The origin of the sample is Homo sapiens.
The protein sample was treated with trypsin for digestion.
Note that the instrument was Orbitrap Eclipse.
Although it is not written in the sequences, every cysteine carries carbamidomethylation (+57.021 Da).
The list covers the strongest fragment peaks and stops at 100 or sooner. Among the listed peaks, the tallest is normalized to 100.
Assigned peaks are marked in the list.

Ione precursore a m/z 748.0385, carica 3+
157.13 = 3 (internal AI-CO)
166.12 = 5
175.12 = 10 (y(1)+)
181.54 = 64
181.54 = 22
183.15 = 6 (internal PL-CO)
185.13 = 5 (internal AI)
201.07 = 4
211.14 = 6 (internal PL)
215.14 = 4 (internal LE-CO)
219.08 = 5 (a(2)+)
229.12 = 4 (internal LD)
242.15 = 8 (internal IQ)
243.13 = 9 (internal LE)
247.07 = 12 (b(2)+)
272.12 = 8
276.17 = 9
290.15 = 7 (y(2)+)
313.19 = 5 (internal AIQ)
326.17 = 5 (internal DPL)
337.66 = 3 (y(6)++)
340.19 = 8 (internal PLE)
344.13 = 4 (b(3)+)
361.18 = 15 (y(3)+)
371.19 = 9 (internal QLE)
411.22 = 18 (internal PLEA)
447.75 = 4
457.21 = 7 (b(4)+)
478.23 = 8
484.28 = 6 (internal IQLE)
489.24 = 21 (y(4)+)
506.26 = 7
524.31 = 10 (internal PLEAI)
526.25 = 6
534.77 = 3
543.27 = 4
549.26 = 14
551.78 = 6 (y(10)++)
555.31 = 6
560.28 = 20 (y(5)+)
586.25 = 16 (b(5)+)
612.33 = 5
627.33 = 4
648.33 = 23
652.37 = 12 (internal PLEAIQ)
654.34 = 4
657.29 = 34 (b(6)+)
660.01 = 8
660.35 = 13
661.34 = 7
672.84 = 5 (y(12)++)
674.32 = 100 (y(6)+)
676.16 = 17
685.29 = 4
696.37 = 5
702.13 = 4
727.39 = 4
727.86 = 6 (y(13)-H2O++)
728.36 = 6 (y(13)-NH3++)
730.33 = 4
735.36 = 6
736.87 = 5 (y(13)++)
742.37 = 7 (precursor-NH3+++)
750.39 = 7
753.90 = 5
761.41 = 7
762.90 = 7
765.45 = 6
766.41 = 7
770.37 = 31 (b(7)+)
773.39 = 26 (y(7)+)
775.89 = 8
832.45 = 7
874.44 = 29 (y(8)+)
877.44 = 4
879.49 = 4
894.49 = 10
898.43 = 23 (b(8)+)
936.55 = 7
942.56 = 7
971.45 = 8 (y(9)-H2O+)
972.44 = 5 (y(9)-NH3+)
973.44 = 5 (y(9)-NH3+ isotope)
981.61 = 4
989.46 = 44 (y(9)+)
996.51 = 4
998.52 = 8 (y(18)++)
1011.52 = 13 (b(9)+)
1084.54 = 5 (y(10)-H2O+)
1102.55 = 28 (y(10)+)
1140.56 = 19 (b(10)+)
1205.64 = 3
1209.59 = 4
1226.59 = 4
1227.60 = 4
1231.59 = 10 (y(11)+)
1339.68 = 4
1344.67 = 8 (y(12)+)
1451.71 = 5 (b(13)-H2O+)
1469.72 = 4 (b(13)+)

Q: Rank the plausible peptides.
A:
  MDPLEAIQLELDTVNAQADR (prob. 0.99)

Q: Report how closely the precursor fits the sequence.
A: The calculated m/z comes out at 748.0388, for an error of -0.5 ppm.